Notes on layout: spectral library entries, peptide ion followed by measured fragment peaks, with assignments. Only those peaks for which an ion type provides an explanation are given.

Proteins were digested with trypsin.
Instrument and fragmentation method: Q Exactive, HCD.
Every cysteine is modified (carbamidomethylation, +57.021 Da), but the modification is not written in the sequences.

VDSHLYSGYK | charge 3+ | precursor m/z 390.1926
(84.080 81) "K-NH3 immonium",(86.095 38) "L/I immonium",(110.070 100) "H immonium",(129.101 72) "y1-H2O+",(130.085 75) "y1-NH3+"
(136.075 74) "Y immonium",(147.111 97) "y1+",(310.174 11) "y2+",(322.112 21) "int(DSH-H2O)",(338.177 7) "int(SHL)"
(340.123 33) "int(DSH)",(367.193 12) "y3+",(434.219 20) "y7++",(453.204 15) "int(DSHL)",(454.224 13) "y4+"
(617.284 24) "y5+",(730.367 17) "y6+"
Confidence in the match: very high